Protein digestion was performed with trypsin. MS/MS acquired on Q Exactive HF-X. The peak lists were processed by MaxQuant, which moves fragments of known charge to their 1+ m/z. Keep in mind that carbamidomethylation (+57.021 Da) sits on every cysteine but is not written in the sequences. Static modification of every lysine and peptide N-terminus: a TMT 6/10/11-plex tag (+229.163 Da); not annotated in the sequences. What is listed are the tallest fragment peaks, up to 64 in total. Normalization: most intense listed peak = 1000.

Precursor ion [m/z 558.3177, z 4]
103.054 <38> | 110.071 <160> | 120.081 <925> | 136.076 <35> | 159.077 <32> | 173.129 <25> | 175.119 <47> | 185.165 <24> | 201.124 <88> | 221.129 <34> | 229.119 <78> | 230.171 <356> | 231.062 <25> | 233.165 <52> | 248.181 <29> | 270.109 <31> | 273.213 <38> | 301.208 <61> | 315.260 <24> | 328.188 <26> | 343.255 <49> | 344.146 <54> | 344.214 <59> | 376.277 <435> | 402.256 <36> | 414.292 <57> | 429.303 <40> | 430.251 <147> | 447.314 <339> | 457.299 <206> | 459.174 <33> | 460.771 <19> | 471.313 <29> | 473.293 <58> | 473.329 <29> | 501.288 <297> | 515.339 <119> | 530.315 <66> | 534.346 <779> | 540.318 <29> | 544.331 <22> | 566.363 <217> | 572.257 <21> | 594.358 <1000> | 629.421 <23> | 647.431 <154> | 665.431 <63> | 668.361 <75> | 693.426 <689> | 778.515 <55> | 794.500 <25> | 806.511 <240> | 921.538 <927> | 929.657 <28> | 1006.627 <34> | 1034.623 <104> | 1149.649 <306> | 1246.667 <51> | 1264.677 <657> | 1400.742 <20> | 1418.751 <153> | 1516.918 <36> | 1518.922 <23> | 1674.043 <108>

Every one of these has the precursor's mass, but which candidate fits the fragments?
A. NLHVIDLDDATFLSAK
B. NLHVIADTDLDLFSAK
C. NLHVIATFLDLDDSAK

Which one? A, NLHVIDLDDATFLSAK.

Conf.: firm
Ion assignments: 110.071 -> imm(H); 120.081 -> imm(F); 159.077 -> internal SA; 173.129 -> internal LS-CO; 201.124 -> internal LS; 229.119 -> internal ID; 230.171 -> whole tag; 231.062 -> internal DD; 328.188 -> internal VID; 344.146 -> internal DLD; 344.214 -> b1; 376.277 -> y1; 429.303 -> a2; 447.314 -> y2; 457.299 -> b2; 459.174 -> internal DLDD; 534.346 -> y3; 566.363 -> a3; 594.358 -> b3; 629.421 -> y4-H2O; 647.431 -> y4; 665.431 -> a4; 668.361 -> b10 2+; 693.426 -> b4; 778.515 -> a5; 794.500 -> y5; 806.511 -> b5; 921.538 -> b6; 1006.627 -> a7; 1034.623 -> b7; 1149.649 -> b8; 1246.667 -> b9-H2O; 1264.677 -> b9; 1418.751 -> b11-H2O